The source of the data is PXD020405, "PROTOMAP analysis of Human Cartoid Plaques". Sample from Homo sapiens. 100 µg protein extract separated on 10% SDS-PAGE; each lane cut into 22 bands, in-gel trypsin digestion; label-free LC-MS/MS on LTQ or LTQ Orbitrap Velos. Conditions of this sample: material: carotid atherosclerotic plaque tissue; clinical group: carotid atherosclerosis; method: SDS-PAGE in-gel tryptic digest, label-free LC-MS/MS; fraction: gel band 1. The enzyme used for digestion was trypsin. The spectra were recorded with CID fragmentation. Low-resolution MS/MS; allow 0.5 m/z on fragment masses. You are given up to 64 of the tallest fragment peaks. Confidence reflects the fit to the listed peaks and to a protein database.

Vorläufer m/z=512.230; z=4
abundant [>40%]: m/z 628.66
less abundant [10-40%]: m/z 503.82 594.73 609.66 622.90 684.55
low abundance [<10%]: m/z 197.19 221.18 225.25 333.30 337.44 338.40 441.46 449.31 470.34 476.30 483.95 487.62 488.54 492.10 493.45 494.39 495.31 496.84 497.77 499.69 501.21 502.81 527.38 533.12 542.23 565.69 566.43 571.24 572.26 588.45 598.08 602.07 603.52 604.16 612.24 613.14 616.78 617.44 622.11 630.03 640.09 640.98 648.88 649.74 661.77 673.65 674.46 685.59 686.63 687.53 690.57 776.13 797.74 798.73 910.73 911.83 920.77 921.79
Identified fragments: 333.30 [y2 +WK], 527.38 [y3 +H[Carbamidomethyl]], 609.66 [y14+++], 628.66 [y15+++ +G]
Interpretation: YGDNNHSQGVNWFH[Carbamidomethyl]WK [65%]
Neutral mass: 2044.891 Da